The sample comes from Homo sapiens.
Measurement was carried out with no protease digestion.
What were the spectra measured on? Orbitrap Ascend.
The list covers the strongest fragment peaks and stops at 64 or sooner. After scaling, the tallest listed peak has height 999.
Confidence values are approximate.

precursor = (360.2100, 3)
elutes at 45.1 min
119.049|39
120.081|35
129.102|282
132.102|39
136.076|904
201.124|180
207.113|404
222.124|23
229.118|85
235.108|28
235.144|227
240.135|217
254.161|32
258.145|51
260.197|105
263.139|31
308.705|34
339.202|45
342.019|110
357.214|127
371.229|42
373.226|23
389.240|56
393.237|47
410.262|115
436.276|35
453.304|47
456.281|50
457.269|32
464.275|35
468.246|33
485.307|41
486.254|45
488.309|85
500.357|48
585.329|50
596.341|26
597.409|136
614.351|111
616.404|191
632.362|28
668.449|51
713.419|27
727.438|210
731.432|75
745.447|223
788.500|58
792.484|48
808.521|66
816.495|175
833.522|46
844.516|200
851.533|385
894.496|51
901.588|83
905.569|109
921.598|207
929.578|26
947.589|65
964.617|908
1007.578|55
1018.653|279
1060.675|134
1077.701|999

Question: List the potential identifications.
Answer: AYVEKVEKL 0.99

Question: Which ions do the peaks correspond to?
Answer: 136.076 is Y immonium, 207.113 is a2, 745.447 is y6, 727.438 is y6-H2O, 844.516 is y7, 616.404 is y5, 357.214 is int VEK, 260.197 is y2, 488.309 is y4, 389.240 is y3, 1007.578 is y8, 456.281 is int VEKV, 339.202 is int VEK-H2O, 486.254 is int EKVE, 371.229 is y3-H2O, 485.307 is int KVEK, 132.102 is y1, 308.705 is y5^2, 235.108 is b2, 373.226 is y6^2
Probably co-isolated: RPRAPVRLL [z=3] - 254.161 is b2, 410.262 is b3, 500.357 is y4, 597.409 is y5, 668.449 is y6, 833.522 is b7, 921.598 is y8